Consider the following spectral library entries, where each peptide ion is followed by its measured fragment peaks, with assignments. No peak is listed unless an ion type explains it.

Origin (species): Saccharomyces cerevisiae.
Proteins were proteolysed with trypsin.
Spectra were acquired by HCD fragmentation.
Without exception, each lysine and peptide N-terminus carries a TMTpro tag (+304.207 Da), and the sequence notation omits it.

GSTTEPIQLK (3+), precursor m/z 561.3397
305.215 12 cleaved tag
339.203 19 int. PIQ
449.268 7 b2
451.320 96 y1
532.305 6 b3-H2O
550.316 16 b3
564.405 57 y2
633.353 22 b4-H2O
651.364 23 b4
674.451 8 y3-H2O
675.437 20 y3-NH3
692.463 34 y3
752.412 15 a5
762.394 11 b5-H2O
780.406 100 b5
805.547 5 y4
990.544 8 b7
Chance of being right: 99%

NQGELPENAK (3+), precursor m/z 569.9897
187.071 4 int. GE
199.107 16 int. PE-CO
227.102 19 int. PE
305.214 7 cleaved tag
341.145 10 int. PEN
412.183 5 int. PENA
419.258 13 b1
422.746 2 y5-H2O++
423.238 9 y5-NH3++
431.751 22 y5++
451.320 41 y1
522.357 19 y2
547.317 14 b2
604.338 14 b3
619.373 4 y3-NH3
636.401 37 y3
705.384 16 a4
716.356 3 b4-NH3
733.380 100 b4
747.434 3 y4-H2O
748.416 3 y4-NH3
765.443 16 y4
818.469 12 a5
828.454 2 b5-H2O
845.469 7 y5-NH3
846.464 38 b5
862.495 26 y5
Chance of being right: 99%

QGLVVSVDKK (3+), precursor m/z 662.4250
305.214 56 cleaved tag
433.274 55 b1
442.316 56 y2++
451.320 100 y1
490.295 25 b2
575.385 25 a3
592.879 30 y5++
603.380 73 b3
642.414 26 y6++
691.949 21 y7++
702.448 78 b4
759.469 19 b9-NH3++
767.977 25 b9++
776.999 41 y9++
801.516 58 b5
883.623 25 y2
888.548 32 b6
998.650 30 y3
1102.643 73 b8
1184.750 56 y5
1283.818 39 y6
1382.886 21 y7
1552.987 18 y9
Chance of being right: 99%

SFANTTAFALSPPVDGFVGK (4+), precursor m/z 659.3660
120.081 36 Imm-F
157.097 10 int. VG
167.082 4 int. SP-H2O
185.092 7 int. SP
197.128 4 int. PV
219.113 5 int. FA
294.181 10 int. PPV
305.214 6 cleaved tag
312.155 5 int. PVD
392.247 5 b1
409.209 15 int. PPVD
451.320 39 y1
466.229 13 int. PPVDG
508.342 100 y2
511.318 4 a2
607.411 27 y3
610.354 60 b3
613.299 6 int. PPVDGF
724.396 17 b4
807.434 6 b5-H2O
811.500 11 y5
825.445 10 b5
997.528 17 b7
1122.654 6 y8
1144.599 9 b8
1215.631 11 b9
1328.724 6 b10
1415.751 8 b11
Chance of being right: 99%

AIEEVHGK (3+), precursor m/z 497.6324
110.071 54 Imm-H
195.087 5 int. HG
237.134 6 int. VH
241.082 2 int. EE-H2O
243.134 2 int. IE
259.092 3 int. EE
305.214 8 cleaved tag
323.204 55 y3++
348.257 4 a1
372.177 2 int. IEE
372.738 4 y4++
376.252 24 b1
451.321 20 y1
461.341 3 a2
489.336 26 b2
492.278 3 b6++
501.781 2 y6++
508.342 98 y2
590.384 4 a3
618.379 43 b3
645.401 36 y3
719.427 16 a4
744.470 6 y4
747.422 100 b4
818.495 9 a5
846.490 39 b5
873.513 3 y5
983.549 3 b6
1002.554 4 y6
Chance of being right: 99%